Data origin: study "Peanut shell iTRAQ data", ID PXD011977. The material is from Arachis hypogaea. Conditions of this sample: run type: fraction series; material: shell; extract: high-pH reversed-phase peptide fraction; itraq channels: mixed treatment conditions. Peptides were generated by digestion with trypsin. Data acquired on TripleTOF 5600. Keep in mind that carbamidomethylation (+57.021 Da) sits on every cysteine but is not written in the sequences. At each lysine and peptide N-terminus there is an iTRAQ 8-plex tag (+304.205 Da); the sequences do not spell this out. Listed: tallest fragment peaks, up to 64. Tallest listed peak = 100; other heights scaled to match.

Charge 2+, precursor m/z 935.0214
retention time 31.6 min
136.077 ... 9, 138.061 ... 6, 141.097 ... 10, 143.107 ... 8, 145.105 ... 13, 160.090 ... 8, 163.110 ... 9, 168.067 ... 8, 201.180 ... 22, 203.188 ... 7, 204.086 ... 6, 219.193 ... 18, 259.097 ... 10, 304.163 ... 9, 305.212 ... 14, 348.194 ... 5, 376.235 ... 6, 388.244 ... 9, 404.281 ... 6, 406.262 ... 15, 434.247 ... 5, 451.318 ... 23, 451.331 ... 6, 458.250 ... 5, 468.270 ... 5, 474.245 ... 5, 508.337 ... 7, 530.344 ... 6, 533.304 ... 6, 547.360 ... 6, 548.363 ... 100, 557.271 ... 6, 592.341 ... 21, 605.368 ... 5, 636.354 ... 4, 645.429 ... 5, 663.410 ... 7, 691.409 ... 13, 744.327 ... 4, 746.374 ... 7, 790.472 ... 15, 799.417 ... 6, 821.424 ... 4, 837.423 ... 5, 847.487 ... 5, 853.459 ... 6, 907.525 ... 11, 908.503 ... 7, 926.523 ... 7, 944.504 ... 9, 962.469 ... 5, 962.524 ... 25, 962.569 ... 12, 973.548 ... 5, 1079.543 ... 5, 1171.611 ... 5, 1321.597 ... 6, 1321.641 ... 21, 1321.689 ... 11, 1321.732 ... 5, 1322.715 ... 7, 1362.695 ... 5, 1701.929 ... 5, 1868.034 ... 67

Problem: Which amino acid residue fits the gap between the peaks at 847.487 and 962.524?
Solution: Difference 115.037, in line with aspartate (D) (residue mass 115.027).

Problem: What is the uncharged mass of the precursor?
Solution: 1868.028 Da, where the mass equals 2 times (m/z − 1.00728).

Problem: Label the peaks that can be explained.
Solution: 451.318 is y1, 548.363 is y2, 663.410 is y3, 907.525 is y5, 406.262 is b1, 592.341 is b2, 691.409 is b3, 790.472 is b4, 847.487 is b5, 962.524 is b6, 1321.689 is b9, 944.504 is b6-H2O, 926.523 is precursor-NH3^2+, 305.212 is intact tag

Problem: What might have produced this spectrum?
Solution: TWVVGDPFDPK
Conf.: near certain, 99%

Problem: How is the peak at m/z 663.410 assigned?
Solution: The peak at m/z 663.410 is y3: the last 3 residues (DPK), charge 1+.